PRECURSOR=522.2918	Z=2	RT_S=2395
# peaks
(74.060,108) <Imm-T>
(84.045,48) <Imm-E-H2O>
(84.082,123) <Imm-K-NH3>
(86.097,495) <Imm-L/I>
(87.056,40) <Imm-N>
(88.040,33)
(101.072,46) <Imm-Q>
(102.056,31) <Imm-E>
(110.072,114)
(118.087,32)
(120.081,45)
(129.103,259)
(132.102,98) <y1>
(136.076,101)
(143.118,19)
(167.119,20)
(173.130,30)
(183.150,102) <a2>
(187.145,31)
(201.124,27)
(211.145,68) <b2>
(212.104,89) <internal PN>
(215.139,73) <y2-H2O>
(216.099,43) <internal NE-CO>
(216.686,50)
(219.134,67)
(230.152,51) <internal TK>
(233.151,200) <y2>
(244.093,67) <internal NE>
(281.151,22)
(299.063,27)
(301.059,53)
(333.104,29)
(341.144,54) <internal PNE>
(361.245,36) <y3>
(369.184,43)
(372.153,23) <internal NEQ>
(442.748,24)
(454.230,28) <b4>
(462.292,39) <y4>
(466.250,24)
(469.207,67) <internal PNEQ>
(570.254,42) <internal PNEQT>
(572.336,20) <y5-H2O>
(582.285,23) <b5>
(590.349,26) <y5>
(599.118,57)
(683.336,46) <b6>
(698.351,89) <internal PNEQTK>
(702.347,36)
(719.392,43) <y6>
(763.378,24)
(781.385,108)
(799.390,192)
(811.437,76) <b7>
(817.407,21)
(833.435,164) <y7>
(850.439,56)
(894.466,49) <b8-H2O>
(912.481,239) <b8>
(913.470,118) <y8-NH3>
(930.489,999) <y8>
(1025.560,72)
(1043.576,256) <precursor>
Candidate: LPNEQTKTL
Est. probability: 0.99
Not ruled out: -
Bonds covered: 8 of 8
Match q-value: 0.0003
From protein: 1-phosphatidylinositol 3-phosphate 5-kinase (PIKFYVE, Q9Y2I7)
Residues: 817-825
Precursor neutral mass: 1042.569 Da
Residues whose order the peaks leave open: none

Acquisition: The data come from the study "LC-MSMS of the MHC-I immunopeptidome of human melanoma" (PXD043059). The sample material stems from Homo sapiens. Sample details: extract: MHC class I immunoprecipitated peptides. Digestion protocol: none (no protease). Analysis was carried out on orbitrap.